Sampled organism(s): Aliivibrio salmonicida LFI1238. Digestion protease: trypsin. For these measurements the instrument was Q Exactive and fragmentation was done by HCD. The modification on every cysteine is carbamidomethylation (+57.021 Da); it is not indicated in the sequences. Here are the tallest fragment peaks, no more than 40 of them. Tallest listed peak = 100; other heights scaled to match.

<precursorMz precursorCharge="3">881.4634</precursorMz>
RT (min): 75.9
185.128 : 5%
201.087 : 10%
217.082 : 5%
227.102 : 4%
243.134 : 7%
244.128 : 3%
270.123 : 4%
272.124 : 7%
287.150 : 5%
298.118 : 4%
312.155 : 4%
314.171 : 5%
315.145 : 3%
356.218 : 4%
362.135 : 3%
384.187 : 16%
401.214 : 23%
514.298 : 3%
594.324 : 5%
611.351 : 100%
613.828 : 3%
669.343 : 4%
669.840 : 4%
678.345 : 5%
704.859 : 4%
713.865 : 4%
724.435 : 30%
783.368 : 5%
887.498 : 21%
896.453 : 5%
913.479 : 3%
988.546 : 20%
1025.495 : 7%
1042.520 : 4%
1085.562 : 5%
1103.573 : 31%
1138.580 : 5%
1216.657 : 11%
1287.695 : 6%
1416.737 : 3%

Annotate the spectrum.
* 611.351 = y5
* 1103.573 = y9
* 724.435 = y6
* 401.214 = y3
* 887.498 = y7
* 988.546 = y8
* 384.187 = y3-NH3
* 1216.657 = y10
* 201.087 = internal-AE
* 1025.495 = b8-NH3
* 243.134 = internal-IE
* 272.124 = internal-AEA
* 1287.695 = y11
* 783.368 = b6-NH3
* 1085.562 = y9-H2O
* 287.150 = a2
* 594.324 = y5-NH3
* 314.171 = internal-ELA
* 185.128 = internal-LA
* 217.082 = internal-DT
* 678.345 = b11^2+
* 1138.580 = b9-NH3
* 896.453 = b7-NH3
* 713.865 = b12^2+
* 704.859 = b12-H2O^2+
* 298.118 = b2-NH3
* 1042.520 = b8
* 227.102 = internal-PE
* 669.840 = b11-H2O^2+ isotope
* 356.218 = internal-IIE
* 669.343 = b11-H2O^2+
* 913.479 = b7
* 1416.737 = y12
* 244.128 = internal-DK
* 315.145 = b2
* 613.828 = b10^2+
* 514.298 = y4

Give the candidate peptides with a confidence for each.
QWEDKIIELAEALDTYIPLPER [0.99]

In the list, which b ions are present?
b2, b7, b8, b10, b11 and b12.

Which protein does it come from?
Elongation factor Tu (tuf, B6ENS0), residues 184 to 205.